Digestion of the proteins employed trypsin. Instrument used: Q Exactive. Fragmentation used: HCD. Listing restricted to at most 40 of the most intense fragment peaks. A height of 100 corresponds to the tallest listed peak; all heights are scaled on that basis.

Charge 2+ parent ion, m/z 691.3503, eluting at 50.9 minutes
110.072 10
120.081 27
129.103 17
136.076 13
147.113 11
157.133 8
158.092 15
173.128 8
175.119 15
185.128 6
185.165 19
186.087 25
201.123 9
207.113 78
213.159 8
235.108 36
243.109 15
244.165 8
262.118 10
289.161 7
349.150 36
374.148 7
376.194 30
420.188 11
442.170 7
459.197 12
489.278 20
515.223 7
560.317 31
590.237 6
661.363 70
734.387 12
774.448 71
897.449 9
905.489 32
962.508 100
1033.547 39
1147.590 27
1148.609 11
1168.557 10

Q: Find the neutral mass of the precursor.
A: The neutral mass is 1380.686 Da, from (m/z − 1.00728) × 2.

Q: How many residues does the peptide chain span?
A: Residues: 13.

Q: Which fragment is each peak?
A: 175.119 is y1; 289.161 is y2; 376.194 is y3; 489.278 is y4; 560.317 is y5; 661.363 is y6; 774.448 is y7; 905.489 is y8; 962.508 is y9; 1033.547 is y10; 1147.590 is y11; 235.108 is b2; 349.150 is b3; 420.188 is b4; 158.092 is y1-NH3; 459.197 is b5-H2O; 590.237 is b6-H2O; 207.113 is a2; 157.133 is int AL-CO; 173.128 is int LS-CO; 185.128 is int AL; 186.087 is int NA; 201.123 is int LS; 243.109 is int NAG; 262.118 is int FN; 374.148 is int NAGM; 120.081 is immonium F

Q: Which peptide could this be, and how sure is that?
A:
1. SFNAGMLTALSNR - 99%

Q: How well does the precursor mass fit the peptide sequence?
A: The error is +2.9 ppm relative to the theoretical m/z of 691.3483.

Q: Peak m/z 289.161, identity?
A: It is y2 at m/z 289.161: the last 2 residues (NR), charge 1+.